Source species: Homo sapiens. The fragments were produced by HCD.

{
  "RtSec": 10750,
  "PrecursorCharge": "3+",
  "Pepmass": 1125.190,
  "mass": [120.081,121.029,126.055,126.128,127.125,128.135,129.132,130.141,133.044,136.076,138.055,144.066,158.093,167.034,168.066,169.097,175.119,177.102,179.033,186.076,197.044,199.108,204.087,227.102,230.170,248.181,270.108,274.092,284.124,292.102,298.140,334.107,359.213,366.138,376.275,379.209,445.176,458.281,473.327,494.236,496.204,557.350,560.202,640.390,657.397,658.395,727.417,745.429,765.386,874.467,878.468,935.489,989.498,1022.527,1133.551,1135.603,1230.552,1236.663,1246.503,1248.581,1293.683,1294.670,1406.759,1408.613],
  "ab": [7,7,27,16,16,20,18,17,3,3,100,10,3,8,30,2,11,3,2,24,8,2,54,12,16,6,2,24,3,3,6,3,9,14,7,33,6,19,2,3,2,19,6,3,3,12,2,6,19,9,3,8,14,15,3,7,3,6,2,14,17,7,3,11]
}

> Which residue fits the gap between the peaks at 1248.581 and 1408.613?
The gap equals 160.032 and corresponds to cysteine (C) with carbamidomethylation, which has a residue mass of 160.031.

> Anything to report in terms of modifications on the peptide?
Yes (carbamidomethylation on C13 and oxidation on M17).

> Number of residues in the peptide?
The peptide has 32 residues.

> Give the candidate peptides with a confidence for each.
TKEVVTSEDGSDC(cam)PEAM(ox)DLGTLSGIGTLDGFR
Match confidence: 0.99
Not ruled out: n/a

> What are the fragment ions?
379.209 (y3); 765.386 (y7); 1293.683 (y13); 1022.527 (y10); 989.498 (b9); 1248.581 (b12); 175.119 (y1); 1408.613 (b13); 874.467 (b8); 935.489 (y9); 120.081 (F immonium); 1135.603 (y11); 560.202 (int(PEAM(ox)D)); 445.176 (int(PEAM(ox))); 1236.663 (y12); 298.140 (int(PEA)); 158.093 (y1-NH3); 334.107 (int(AM(ox)D)); 1230.552 (b12-H2O); 1406.759 (y14); 1133.551 (b11); 133.044 (C(cam) immonium); 494.236 (y4); 878.468 (y8)

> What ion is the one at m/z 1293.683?
Ion: y13. m/z: 1293.683. Corresponds to the last 13 residues (GTLSGIGTLDGFR), charge 1+.